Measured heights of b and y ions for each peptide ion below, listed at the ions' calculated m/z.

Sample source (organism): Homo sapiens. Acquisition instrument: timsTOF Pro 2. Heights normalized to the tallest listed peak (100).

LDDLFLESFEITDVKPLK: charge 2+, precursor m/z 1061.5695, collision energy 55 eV
344.1452=100% <b3>
357.2496=73% <y3>
457.2293=38% <b4>
485.3446=48% <y4>
584.4130=55% <y5>
604.2977=55% <b5>
699.4399=24% <y6>
717.3818=27% <b6>
800.4876=17% <y7>
846.4244=2% <b7>
913.5717=36% <y8>
933.4564=27% <b8>
1042.6143=29% <y9>
1080.5248=31% <b9>
1189.6827=21% <y10>
1209.5674=41% <b10>
1276.7147=34% <y11>
1405.7573=17% <y12>
1518.8414=10% <y13>
1665.9098=19% <y14>

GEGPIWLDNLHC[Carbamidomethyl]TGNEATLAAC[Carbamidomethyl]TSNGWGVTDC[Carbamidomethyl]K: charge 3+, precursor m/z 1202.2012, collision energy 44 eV
422.1704=100% <y3>
640.3090=54% <b6>
679.3080=70% <y6>
753.3930=27% <b7>
982.4629=51% <b9>
983.4416=41% <b18 2+>
1191.0361=87% <b22 2+>

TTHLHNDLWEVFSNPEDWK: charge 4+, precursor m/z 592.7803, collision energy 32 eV
448.2191=55% <y3>
453.2456=24% <b4>
466.7329=64% <b8 2+>
559.7725=84% <b9 2+>
624.2938=100% <b10 2+>
674.3144=96% <y5>
788.3574=37% <y6>
875.3893=13% <y7>
932.4584=5% <b8>
1247.5803=18% <b10>

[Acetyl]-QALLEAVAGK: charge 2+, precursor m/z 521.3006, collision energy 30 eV
242.1135=46% <b2>
355.1976=67% <b3>
468.2816=100% <b4>
574.3195=51% <y6>
597.3243=25% <b5>
687.4036=30% <y7>
800.4876=67% <y8>
895.4883=43% <b9>

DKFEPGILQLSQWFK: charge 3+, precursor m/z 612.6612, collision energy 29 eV
450.7449=65% <b8 2+>
480.2605=61% <y3>
520.2402=61% <b4>
608.3191=54% <y4>
617.2930=29% <b5>
658.8717=88% <y11 2+>
674.3144=57% <b6>
695.3511=83% <y5>
787.3985=89% <b7>
808.4352=100% <y6>
900.4825=39% <b8>
936.4938=37% <y7>
1028.5411=34% <b9>
1049.5779=46% <y8>
1356.7158=30% <b12>

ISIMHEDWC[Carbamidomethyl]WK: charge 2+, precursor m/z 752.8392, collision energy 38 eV
201.1234=50% <b2>
314.2074=63% <b3>
333.1921=46% <y2>
493.2228=38% <y3>
582.3068=67% <b5>
679.3021=41% <y4>
711.3494=50% <b6>
794.3290=13% <y5>
826.3763=66% <b7>
923.3716=84% <y6>
1012.4557=60% <b8>
1060.4305=31% <y7>
1172.4863=41% <b9>
1191.4711=100% <y8>
1304.5551=37% <y9>

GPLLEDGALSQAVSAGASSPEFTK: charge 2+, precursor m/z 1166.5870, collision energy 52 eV
268.1656=84% <b3>
381.2496=10% <b4>
395.2289=57% <y3>
510.2922=69% <b5>
524.2715=21% <y4>
621.3243=59% <y5>
625.3192=30% <b6>
682.3406=22% <b7>
708.3563=54% <y6>
753.3777=31% <b8>
795.3883=58% <y7>
866.4254=45% <y8>
866.4618=27% <b9>
923.4469=75% <y9>
953.4938=22% <b10>
994.4840=32% <y10>
1081.5160=22% <y11>
1081.5524=100% <b11>
1152.5895=35% <b12>
1180.5845=38% <y12>
1251.6216=36% <y13>
1251.6580=26% <b13>
1379.6802=28% <y14>
1409.7271=24% <b15>
1466.7122=26% <y15>
1466.7485=18% <b16>
1579.7963=12% <y16>
1624.8177=22% <b18>

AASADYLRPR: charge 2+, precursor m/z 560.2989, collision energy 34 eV
541.3569=58% <y4>
704.4202=100% <y5>
819.4471=55% <y6>
848.4261=48% <b8>
890.4843=37% <y7>
945.4789=16% <b9>
977.5163=32% <y8>